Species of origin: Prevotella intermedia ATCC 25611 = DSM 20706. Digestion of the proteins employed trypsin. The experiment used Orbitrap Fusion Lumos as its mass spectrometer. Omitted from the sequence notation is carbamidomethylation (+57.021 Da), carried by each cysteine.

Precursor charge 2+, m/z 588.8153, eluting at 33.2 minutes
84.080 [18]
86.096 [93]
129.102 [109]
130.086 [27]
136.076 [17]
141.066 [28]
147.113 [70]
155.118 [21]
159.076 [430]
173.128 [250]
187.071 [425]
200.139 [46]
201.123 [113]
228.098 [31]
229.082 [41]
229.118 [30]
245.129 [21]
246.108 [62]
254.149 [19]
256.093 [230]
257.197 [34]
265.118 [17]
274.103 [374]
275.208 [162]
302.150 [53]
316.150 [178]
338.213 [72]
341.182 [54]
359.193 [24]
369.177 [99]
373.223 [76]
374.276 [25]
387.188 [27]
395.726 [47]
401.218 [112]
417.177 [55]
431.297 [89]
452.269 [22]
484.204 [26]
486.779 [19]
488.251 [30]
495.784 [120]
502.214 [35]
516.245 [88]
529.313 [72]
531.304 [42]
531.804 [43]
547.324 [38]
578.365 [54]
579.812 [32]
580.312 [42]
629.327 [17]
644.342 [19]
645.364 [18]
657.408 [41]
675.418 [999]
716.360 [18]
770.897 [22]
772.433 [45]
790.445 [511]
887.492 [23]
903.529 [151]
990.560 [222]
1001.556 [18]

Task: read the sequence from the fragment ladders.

The precursor sits at m/z 588.8153 with charge 2+, so the neutral mass is 1175.616 Da.

y ions, from the C-terminus, starting at water plus a proton (19.018):
y1 147.113: +128.095 = K
y2 275.208: +128.095 = K
y3 374.276: +99.068 = V
y4 431.297: +57.021 = G
y5 578.365: +147.068 = F
y6 675.418: +97.053 = P
y7 790.445: +115.027 = D
y8 903.529: +113.084 = L/I
y9 990.560: +87.031 = S
What remains between the final y ion and the whole peptide (MH+)? 186.06 = perhaps W, or A + D, or E + G (order unknown)

Stepping through the b ions from the N-terminus, beginning from a proton (1.007):
b? 187.071: +186.064 = perhaps W, or A + D, or E + G (order unknown)
b? 274.103: +87.032 = S
b? 387.188: +113.085 = L/I
b? 502.214: +115.026 = D

Partial sequence: [gap 186.064]SLDPFGVKK. L stands for leucine or isoleucine, which have the same mass.

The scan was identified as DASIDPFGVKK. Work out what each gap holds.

- DA: calculated 186.064, observed 186.064
The peptide's calculated mass is 1175.619 Da.

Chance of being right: 0.99
Interpreted peaks: 84.080 is immonium K-NH3; 86.096 is immonium L/I; 129.102 is y1-H2O; 130.086 is y1-NH3; 147.113 is y1; 159.076 is a2; 173.128 is internal SI-CO; 187.071 is b2; 201.123 is internal SI; 229.118 is internal ID; 245.129 is internal PF; 246.108 is a3; 256.093 is b3-H2O; 257.197 is y2-H2O; 274.103 is b3; 275.208 is y2; 302.150 is internal PFG; 316.150 is internal SID; 338.213 is y6++; 359.193 is a4; 369.177 is b4-H2O; 374.276 is y3; 387.188 is b4; 395.726 is y7++; 401.218 is internal PFGV; 417.177 is internal DPFG; 431.297 is y4; 452.269 is y8++; 484.204 is b5-H2O; 486.779 is y9-H2O++; 495.784 is y9++; 502.214 is b5; 529.313 is internal PFGVK; 531.304 is y10++; 531.804 is y10++ 13C; 578.365 is y5; 579.812 is p-H2O++; 580.312 is p-H2O++ 13C; 675.418 is y6; 772.433 is y7-H2O; 790.445 is y7; 903.529 is y8; 990.560 is y9